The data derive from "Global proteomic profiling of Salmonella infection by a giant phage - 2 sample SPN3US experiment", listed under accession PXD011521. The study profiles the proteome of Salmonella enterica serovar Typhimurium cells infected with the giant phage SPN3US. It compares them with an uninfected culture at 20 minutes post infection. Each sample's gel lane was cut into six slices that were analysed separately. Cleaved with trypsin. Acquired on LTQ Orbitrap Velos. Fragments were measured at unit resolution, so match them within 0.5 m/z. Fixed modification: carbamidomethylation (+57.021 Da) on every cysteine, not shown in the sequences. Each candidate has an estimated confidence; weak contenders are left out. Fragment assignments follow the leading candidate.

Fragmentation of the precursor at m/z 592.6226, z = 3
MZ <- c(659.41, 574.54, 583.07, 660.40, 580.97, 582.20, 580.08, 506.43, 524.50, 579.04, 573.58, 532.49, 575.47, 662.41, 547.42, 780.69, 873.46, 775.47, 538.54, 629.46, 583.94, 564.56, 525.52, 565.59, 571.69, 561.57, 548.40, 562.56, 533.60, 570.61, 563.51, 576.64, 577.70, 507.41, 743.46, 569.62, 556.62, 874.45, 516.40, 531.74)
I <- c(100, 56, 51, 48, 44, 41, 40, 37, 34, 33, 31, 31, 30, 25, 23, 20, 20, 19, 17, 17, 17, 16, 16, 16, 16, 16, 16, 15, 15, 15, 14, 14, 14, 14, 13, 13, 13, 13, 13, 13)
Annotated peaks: 547.42 [y4], 662.41 [y5], 775.47 [y6], 574.54 [y9++], 516.40 [b4], 629.46 [b5], 743.46 [b6]
Best match: RLDMLNEELDDKER
Probability correct: 90%
Chemical formula: C72H122N22O28S; Error: -3.4 ppm; Share of listed intensity explained: 16%; Observed mass: 1774.846 Da